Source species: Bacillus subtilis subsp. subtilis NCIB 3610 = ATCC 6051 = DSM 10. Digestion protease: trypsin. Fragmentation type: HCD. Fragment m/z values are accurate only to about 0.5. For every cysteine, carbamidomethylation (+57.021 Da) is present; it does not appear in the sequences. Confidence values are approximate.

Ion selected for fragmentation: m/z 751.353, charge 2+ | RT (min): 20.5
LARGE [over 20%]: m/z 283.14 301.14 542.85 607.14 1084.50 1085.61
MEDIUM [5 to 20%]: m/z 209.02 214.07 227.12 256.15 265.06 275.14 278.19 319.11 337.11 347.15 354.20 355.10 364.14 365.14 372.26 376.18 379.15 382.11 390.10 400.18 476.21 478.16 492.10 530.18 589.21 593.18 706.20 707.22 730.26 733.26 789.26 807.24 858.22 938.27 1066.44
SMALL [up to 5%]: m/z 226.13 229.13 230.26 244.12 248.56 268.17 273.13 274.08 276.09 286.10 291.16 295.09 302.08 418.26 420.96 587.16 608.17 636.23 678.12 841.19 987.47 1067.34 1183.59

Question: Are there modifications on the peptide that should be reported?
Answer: No reportable modification.

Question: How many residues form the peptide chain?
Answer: 14 amino acid residues.

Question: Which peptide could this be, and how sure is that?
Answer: GSSSVPEQHDVTMK
Confidence: 0.99

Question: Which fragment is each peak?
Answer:
m/z 214.07: b3-H2O
m/z 278.19: y2
m/z 291.16: a4
m/z 301.14: b4-H2O
m/z 319.11: b4
m/z 379.15: y3
m/z 390.10: a5
m/z 400.18: b5-H2O
m/z 418.26: b5
m/z 478.16: y4
m/z 542.85: y9^2+
m/z 593.18: y5
m/z 730.26: y6
m/z 858.22: y7
m/z 987.47: y8
m/z 1066.44: y9-H2O
m/z 1084.50: y9
m/z 1085.61: y9 isotope
m/z 1183.59: y10

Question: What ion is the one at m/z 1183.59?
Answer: m/z 1183.59 represents y10, namely the last 10 residues (VPEQHDVTMK), charge 1+.

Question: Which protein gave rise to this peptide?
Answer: Spore protein YabP (yabP, P37558), residues 9 to 22.

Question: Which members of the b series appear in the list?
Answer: b4 and b5.